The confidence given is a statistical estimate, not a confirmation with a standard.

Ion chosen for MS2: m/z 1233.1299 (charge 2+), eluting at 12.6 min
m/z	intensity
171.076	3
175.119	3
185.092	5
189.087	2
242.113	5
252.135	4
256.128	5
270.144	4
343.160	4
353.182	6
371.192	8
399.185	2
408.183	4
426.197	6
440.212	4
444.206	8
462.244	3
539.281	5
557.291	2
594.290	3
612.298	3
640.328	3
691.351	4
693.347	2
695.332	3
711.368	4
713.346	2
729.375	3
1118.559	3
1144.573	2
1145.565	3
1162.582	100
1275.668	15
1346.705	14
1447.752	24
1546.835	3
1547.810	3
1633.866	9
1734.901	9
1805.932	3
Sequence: STATTPTATSVTAIPSSSLGTAWTR - almost certain, 99%
Molecular formula: C105H173N29O39; Calculated monoisotopic mass: 2464.2445 Da; Intensity explained: 79%; Bond coverage: 11 of 24; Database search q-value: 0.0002; Precursor neutral mass: 2464.245 Da; Order not shown by the fragments: S1-T2, A3-T7, S10-V11, P15-L19, G20-A22, W23-T24
Interpreted peaks: 171.076 b2-H2O, 175.119 y1, 185.092 PS internal, 189.087 b2, 242.113 b3-H2O, 252.135 PTA-H2O internal, 270.144 PTA internal, 343.160 b4-H2O, 371.192 ATTP internal, 444.206 b5-H2O, 462.244 y3, 557.291 PTATSV internal, 691.351 y6, 713.346 b8-H2O, 1144.573 y11-H2O, 1145.565 y11-NH3, 1162.582 y11, 1275.668 y12, 1346.705 y13, 1447.752 y14, 1633.866 y16, 1734.901 y17, 1805.932 y18

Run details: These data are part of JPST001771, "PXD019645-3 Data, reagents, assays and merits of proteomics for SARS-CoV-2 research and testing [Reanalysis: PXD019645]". The protein sample was treated with trypsin for digestion. Mass spectrometer: Orbitrap Fusion Lumos.